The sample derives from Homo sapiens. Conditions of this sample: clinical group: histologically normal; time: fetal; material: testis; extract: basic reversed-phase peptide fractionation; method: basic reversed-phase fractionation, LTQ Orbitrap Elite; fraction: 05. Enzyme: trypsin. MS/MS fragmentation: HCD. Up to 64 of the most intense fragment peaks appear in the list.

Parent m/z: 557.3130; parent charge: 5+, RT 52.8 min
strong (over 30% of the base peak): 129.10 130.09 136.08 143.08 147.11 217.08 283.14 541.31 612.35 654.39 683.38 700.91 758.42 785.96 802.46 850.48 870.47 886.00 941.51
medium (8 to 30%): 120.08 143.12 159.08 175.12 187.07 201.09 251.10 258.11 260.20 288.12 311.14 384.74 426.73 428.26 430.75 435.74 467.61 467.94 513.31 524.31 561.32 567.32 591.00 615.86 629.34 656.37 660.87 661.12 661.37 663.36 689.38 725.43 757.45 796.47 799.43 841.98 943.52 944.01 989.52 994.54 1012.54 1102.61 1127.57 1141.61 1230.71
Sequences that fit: {"AAALRAEITDAEGLGLKLEDRETVIK": "99%"}
Mods: none
Cleavages seen: 15 of 25
Source protein: Dynactin subunit 1 (DCTN1, Q14203)
Organism: Homo sapiens
Residues the ladder does not order: A3-E7, G15-L16, D20-V24
Fragment matches: y1-H2O = 129.10; y1-NH3 = 130.09; b2 = 143.08; y1 = 147.11; internal DA-CO = 159.08; internal DA = 187.07; internal AE = 201.09; internal TD = 217.08; internal AEG = 258.11; y2 = 260.20; internal TDA = 288.12; y7^2+ = 430.75; y12^3+ = 467.61; y12^3+ 13C = 467.94; y14^3+ = 524.31; y15^3+ = 567.32; y16^3+ = 591.00; y10^2+ = 615.86; y17^3+ = 629.34; b7 = 683.38; y12^2+ = 700.91; y13^2+ = 757.45; y14^2+ = 785.96; b8 = 796.47; y15^2+ = 850.48; y16^2+ = 886.00; y17^2+ = 943.52; y17^2+ 13C = 944.01; y8 = 989.52; b10-H2O = 994.54; b10 = 1012.54; y9 = 1102.61; y21-H2O^2+ = 1141.61; y10 = 1230.71